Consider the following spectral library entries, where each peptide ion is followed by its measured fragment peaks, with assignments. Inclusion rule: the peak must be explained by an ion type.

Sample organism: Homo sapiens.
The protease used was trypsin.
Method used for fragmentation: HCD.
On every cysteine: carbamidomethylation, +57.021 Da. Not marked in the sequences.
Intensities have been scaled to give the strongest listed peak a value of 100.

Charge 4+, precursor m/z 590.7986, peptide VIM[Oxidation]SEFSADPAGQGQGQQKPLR
120.081: 2.4 (F immonium) / 141.103: 1.7 (int(PA-CO)) / 159.077: 1.6 (int(SA)) / 169.098: 2.7 (int(PA)) / 185.165: 5.1 (a2)
187.071: 2.8 (int(AD)) / 213.160: 2.3 (b2) / 274.104: 7.1 (int(SAD)) / 354.179: 1.5 (int(PAGQ)) / 360.196: 8.3 (b3)
385.257: 4.6 (y3) / 421.172: 4.7 (int(FSAD)) / 429.216: 2.0 (b4-H2O) / 455.586: 100.0 (y13+++) / 493.926: 11.5 (y14+++)
494.263: 17.1 (y14+++ isotope) / 506.291: 9.7 (y9++) / 558.262: 7.6 (b5-H2O) / 570.317: 4.8 (y10++) / 576.270: 7.0 (b5)
586.544: 1.5 (precursor-NH3++++) / 598.830: 52.1 (y11++) / 634.346: 21.2 (y12++) / 674.363: 6.3 (y13-NH3++) / 682.875: 94.8 (y13++)
723.340: 10.9 (b6) / 740.391: 15.0 (y14++) / 775.901: 5.1 (y15++) / 792.359: 8.8 (b7-H2O) / 810.374: 2.2 (b7)
819.421: 2.1 (y16++) / 819.917: 2.5 (y16++ isotope) / 863.396: 1.9 (b8-H2O) / 978.429: 2.5 (b9-H2O) / 996.436: 11.2 (b9)
1011.573: 1.6 (y9)
Certainty: 0.99

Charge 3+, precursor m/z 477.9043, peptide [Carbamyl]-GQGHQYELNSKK
101.035: 16.7 (b1) / 101.071: 21.0 (Q immonium) / 102.055: 22.4 (E immonium) / 110.072: 32.2 (H immonium) / 129.102: 100.0 (y1-H2O)
130.087: 17.0 (y1-NH3) / 136.076: 34.8 (Y immonium) / 147.113: 23.7 (y1) / 186.087: 17.3 (int(QG)) / 195.088: 33.8 (int(GH))
216.135: 16.3 (int(SK)) / 229.094: 10.0 (b2) / 238.645: 4.9 (y4++) / 275.208: 11.2 (y2) / 295.186: 10.1 (y5++)
323.145: 5.1 (int(QGH)) / 362.240: 18.2 (y3) / 459.257: 11.0 (y4-NH3) / 476.282: 49.9 (y4) / 496.759: 4.5 (y8-NH3++)
534.207: 5.6 (b5-NH3) / 551.229: 6.5 (b5) / 589.367: 52.4 (y5) / 593.794: 16.2 (y10-NH3++) / 602.308: 35.2 (y10++)
657.828: 13.8 (y11-NH3++) / 697.272: 5.7 (b6-NH3) / 714.295: 12.4 (b6) / 718.406: 17.0 (y6) / 826.314: 5.5 (b7-NH3)
843.332: 16.7 (b7) / 881.469: 15.3 (y7) / 992.513: 6.6 (y8-NH3) / 1009.519: 9.7 (y8)
Certainty: 0.99

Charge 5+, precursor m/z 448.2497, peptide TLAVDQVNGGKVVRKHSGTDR
143.119: 49.7 (int(AV-CO)) / 171.113: 13.5 (int(AV)) / 175.120: 17.9 (y1) / 187.145: 100.0 (a2) / 215.140: 28.0 (b2)
244.094: 23.6 (int(DQ)) / 286.177: 12.1 (b3) / 336.657: 4.2 (y6++) / 343.162: 6.6 (int(VDQ)) / 466.265: 19.9 (y13+++)
504.280: 57.8 (y14+++) / 528.294: 9.4 (y9++) / 535.246: 6.0 (y5) / 537.303: 22.0 (y15+++) / 577.825: 23.9 (y10++)
579.990: 14.5 (y16+++) / 583.315: 4.5 (b12-NH3++) / 618.332: 83.8 (y17+++) / 641.877: 5.2 (y11++) / 651.354: 13.9 (y18+++)
670.382: 5.3 (y12++) / 670.883: 5.9 (y12++ isotope) / 698.894: 16.8 (y13++) / 747.402: 9.7 (y14-NH3++) / 755.917: 37.7 (y14++)
805.448: 18.6 (y15++)
Certainty: 0.99